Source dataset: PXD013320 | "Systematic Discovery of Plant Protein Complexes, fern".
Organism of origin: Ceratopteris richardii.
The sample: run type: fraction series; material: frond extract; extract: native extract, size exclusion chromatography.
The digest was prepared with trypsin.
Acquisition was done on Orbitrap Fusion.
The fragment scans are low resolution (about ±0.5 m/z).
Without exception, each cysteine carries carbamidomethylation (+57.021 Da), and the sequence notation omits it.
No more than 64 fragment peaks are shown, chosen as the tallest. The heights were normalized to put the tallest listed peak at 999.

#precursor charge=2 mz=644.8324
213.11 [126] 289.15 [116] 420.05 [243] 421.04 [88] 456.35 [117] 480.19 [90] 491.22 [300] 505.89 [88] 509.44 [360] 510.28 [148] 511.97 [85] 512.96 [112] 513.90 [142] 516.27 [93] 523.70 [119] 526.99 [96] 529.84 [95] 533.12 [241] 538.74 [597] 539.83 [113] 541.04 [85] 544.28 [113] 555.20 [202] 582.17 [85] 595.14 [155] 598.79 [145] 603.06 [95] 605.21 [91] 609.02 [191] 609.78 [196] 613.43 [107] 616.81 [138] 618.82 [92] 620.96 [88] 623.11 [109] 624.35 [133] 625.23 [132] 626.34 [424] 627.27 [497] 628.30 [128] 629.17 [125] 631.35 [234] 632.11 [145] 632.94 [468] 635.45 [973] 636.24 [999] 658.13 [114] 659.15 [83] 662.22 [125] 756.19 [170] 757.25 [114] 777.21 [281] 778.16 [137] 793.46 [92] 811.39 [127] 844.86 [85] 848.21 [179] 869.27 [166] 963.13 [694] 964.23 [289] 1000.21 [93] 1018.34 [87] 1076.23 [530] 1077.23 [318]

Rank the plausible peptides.
VLIDADEIMNR 99%

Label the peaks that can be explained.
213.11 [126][b2] 289.15 [116][?] 420.05 [243][y3] 421.04 [88][y3 isotope] 456.35 [117][?] 480.19 [90][?] 491.22 [300][?] 505.89 [88][?] 509.44 [360][?] 510.28 [148][?] 511.97 [85][?] 512.96 [112][?] 513.90 [142][?] 516.27 [93][?] 523.70 [119][?] 526.99 [96][?] 529.84 [95][?] 533.12 [241][y4] 538.74 [597][y9 2+] 539.83 [113][?] 541.04 [85][?] 544.28 [113][?] 555.20 [202][?] 582.17 [85][?] 595.14 [155][y10 2+] 598.79 [145][?] 603.06 [95][?] 605.21 [91][?] 609.02 [191][?] 609.78 [196][?] 613.43 [107][?] 616.81 [138][?] 618.82 [92][?] 620.96 [88][?] 623.11 [109][?] 624.35 [133][?] 625.23 [132][?] 626.34 [424][?] 627.27 [497][b6] 628.30 [128][b6 isotope] 629.17 [125][?] 631.35 [234][?] 632.11 [145][?] 632.94 [468][?] 635.45 [973][prec-H2O 2+] 636.24 [999][?] 658.13 [114][?] 659.15 [83][?] 662.22 [125][y5] 756.19 [170][b7] 757.25 [114][?] 777.21 [281][y6] 778.16 [137][y6 isotope] 793.46 [92][?] 811.39 [127][?] 844.86 [85][?] 848.21 [179][y7] 869.27 [166][b8] 963.13 [694][y8] 964.23 [289][y8 isotope] 1000.21 [93][?] 1018.34 [87][?] 1076.23 [530][y9] 1077.23 [318][y9 isotope]

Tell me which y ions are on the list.
y3, y4, y5, y6, y7, y8, y9 and y10.

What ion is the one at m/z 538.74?
The ion at m/z 538.74 is y9 2+, corresponding to the last 9 residues (IDADEIMNR), charge 2+.